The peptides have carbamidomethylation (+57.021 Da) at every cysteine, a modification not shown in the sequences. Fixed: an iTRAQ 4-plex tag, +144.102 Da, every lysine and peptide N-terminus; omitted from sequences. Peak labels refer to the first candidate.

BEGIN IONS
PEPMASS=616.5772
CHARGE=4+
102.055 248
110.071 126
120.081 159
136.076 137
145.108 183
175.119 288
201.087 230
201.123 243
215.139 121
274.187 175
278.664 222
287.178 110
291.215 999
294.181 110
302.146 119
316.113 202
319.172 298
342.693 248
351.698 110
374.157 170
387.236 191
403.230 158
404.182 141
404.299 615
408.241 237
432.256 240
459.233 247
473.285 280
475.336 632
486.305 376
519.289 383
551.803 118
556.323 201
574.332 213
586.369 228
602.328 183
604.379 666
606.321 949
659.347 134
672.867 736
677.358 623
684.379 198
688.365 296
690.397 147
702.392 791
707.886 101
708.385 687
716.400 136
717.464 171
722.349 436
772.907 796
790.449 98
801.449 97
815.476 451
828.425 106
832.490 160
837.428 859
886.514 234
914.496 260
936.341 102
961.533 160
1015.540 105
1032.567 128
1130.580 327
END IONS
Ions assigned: Imm-E 102.055; cleaved tag 145.108; y1+ 175.119; y3-NH3+ 302.146; y3+ 319.172; y4+ 432.256; b3+ 459.233; y5+ 519.289; b7++ 551.803; y6+ 606.321; y7-H2O+ 659.347; b9++ 672.867; y7+ 677.358; b10++ 708.385; b11++ 772.907; y8+ 790.449; b12-H2O++ 828.425; b12++ 837.428
Peptide: QADLEKEELAEELASSLSGR - very high, 99%
Modifications: only the fixed ones; Molecular formula: C98[13C]6H175N27[15N]2O39; Precursor mass error: +2.1 ppm; Matched intensity: 38%; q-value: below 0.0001; From protein: Myosin-11 (Myh11, O08638); Organism: Mus musculus; Observed mass: 2462.280 Da

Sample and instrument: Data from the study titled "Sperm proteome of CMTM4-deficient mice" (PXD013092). Source species: Mus musculus. Experimental condition: material: sperm; itraq mix: Cmtm4 knockout and wild type. The sample was digested using trypsin. Source instrument: Q Exactive.